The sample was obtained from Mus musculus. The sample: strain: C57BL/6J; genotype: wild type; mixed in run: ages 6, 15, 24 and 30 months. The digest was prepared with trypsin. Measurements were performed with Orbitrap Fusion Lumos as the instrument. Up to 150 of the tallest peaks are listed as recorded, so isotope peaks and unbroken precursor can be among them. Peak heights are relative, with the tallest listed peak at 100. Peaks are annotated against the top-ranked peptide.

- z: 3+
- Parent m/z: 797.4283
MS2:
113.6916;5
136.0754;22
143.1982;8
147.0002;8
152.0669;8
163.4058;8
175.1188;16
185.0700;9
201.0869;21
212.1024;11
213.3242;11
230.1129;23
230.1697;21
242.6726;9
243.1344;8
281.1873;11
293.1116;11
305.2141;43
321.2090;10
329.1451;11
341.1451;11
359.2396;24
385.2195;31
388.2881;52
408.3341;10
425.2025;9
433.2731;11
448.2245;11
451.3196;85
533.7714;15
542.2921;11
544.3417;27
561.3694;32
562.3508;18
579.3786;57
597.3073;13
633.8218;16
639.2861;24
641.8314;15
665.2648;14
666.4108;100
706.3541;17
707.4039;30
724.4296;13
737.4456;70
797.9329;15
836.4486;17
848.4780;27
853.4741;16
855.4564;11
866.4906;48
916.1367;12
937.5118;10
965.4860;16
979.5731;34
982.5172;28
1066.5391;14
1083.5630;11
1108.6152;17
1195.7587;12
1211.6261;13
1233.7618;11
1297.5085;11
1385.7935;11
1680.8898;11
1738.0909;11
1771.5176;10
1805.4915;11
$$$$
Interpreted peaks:
666.4108 y3
451.3196 y1
737.4456 y4
579.3786 y2
866.4906 y5
305.2141 tag ion
979.5731 y6
561.3694 b2
707.4039 b3-NH3
982.5172 b5
848.4780 y5-H2O
544.3417 b2-NH3
230.1129 internal TQ
136.0754 Y immonium
201.0869 internal AE
562.3508 y2-NH3
706.3541 b9^2
836.4486 b4-NH3
1108.6152 y7
853.4741 b4
965.4860 b5-NH3
533.7714 b6-NH3^2
641.8314 b8^2
1066.5391 b6-NH3
597.3073 b7-H2O^2
1211.6261 b7
724.4296 b3
293.1116 internal YE
329.1451 internal QAE
1083.5630 b6
212.1024 internal TQ-H2O
281.1873 b2^2
243.1344 internal EL
Top candidate: QK(+304.21)YEETQAELEASQK(+304.21) (confident, 99%)
Molecular formula: C91[13C]14H170N22[15N]4O36
Calculated mass: 2389.2622 Da
Precursor error: +0.4 ppm
From protein: Myosin-4 (Myh4, Q5SX39)
Position in protein: 1462-1476
Neutral mass: 2389.263 Da